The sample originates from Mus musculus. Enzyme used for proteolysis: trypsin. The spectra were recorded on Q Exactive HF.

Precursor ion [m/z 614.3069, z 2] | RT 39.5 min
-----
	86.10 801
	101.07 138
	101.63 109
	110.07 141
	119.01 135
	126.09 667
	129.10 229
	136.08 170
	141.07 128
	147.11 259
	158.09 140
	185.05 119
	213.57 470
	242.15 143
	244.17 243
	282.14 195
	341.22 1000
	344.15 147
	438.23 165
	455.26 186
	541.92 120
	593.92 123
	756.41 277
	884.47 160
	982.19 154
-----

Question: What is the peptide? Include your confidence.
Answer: DDIQK[+42.0106]MNPPK
Confidence: 0.99

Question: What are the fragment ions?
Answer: immonium L/I = 86.10; immonium Q = 101.07; immonium K(ac)-NH3 = 126.09; y1-H2O = 129.10; y1 = 147.11; int(IQ) = 242.15; y2 = 244.17; y3 = 341.22; b3 = 344.15; y4-NH3 = 438.23; y4 = 455.26; y6 = 756.41; y7 = 884.47